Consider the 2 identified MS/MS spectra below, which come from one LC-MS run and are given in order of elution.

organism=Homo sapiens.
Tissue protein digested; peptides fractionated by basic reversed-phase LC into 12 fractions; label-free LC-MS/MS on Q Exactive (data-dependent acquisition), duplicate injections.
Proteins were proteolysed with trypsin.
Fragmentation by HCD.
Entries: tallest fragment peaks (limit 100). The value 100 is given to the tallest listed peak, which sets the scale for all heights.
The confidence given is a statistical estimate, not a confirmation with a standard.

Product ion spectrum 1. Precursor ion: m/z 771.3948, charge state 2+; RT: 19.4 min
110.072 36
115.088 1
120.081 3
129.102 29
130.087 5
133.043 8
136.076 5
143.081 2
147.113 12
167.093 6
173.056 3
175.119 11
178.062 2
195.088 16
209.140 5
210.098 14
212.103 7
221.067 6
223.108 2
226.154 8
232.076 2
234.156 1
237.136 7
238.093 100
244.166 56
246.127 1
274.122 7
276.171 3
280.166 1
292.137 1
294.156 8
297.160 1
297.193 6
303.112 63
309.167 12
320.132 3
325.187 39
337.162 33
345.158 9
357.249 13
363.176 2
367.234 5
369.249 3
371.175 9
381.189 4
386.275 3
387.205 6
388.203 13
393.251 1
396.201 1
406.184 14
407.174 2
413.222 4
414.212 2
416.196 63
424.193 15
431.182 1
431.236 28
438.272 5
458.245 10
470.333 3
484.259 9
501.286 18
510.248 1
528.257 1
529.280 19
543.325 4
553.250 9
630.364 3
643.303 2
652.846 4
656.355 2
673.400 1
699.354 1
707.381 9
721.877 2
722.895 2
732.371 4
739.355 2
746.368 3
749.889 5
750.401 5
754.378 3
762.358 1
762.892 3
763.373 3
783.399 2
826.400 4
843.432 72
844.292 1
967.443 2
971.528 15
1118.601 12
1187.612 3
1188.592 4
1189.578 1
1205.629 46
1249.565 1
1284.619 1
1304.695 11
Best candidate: (carb)-GHVSFKPSLDQQR
Confidence: confident, 99%
Calculated mass: 1540.7746 Da | Share of listed intensity explained: 46% | From protein: Inter-alpha-trypsin inhibitor heavy chain H3 (ITIH3, Q06033)
Fragment matches:
175.119	y1
431.236	y3
843.432	y7
971.528	y8
1118.601	y9
1205.629	y10
1304.695	y11
652.846	y11²⁺
238.093	b2
337.162	b3
424.193	b4
699.354	b6
413.222	y3-H2O
414.212	y3-NH3
528.257	y4-H2O
826.400	y7-NH3
1187.612	y10-H2O
1188.592	y10-NH3
406.184	b4-H2O
553.250	b5-H2O
210.098	a2
309.167	a3
396.201	a4
209.140	internal-HV-CO
226.154	internal-KP
237.136	internal-HV
276.171	internal-FK
110.072	imm H
120.081	imm F

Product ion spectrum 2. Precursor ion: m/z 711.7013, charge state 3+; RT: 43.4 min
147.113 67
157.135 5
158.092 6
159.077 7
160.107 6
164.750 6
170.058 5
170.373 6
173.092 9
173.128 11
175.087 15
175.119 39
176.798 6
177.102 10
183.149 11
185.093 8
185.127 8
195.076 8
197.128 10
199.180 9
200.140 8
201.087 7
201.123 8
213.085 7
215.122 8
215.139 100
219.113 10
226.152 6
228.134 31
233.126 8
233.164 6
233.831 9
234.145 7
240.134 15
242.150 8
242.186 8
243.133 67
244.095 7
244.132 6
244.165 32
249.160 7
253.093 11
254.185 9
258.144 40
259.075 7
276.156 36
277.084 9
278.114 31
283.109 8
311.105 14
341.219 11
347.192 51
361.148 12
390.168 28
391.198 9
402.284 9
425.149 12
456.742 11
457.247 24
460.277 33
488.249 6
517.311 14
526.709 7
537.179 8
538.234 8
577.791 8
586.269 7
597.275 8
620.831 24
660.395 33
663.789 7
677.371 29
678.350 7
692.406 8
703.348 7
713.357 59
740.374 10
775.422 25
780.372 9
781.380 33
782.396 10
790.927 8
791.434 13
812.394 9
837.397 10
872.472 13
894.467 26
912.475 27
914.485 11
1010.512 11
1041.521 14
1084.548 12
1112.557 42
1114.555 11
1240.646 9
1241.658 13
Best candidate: LEM(ox)YNILKAEHDSILAEK
Confidence: confident, 99%
Calculated mass: 2132.0824 Da | Share of listed intensity explained: 62% | From protein: Threonine--tRNA ligase 1, cytoplasmic (TARS1, P26639)
Fragment matches:
147.113	y1
276.156	y2
347.192	y3
460.277	y4
660.395	y6
775.422	y7
912.475	y8
456.742	y8²⁺
1041.521	y9
1112.557	y10
1240.646	y11
620.831	y11²⁺
677.371	y12²⁺
790.927	y14²⁺
872.472	y15²⁺
1010.512	y17²⁺
243.133	b2
390.168	b3
780.372	b6
837.397	b14²⁺
258.144	y2-H2O
894.467	y8-H2O
215.139	a2
157.135	internal-LA-CO
173.092	internal-AE-CO
173.128	internal-SI-CO
185.127	internal-LA
200.140	internal-KA
201.087	internal-AE
201.123	internal-SI
228.134	internal-NI
242.186	internal-LK
253.093	internal-HD
259.075	internal-EM(ox)-H2O
277.084	internal-EM(ox)
278.114	internal-YN
283.109	internal-M(ox)Y-CO
311.105	internal-M(ox)Y
341.219	internal-NIL
391.198	internal-YNI
425.149	internal-M(ox)YN
538.234	internal-M(ox)YNI
791.434	y14²⁺ M+1
1241.658	y11 M+1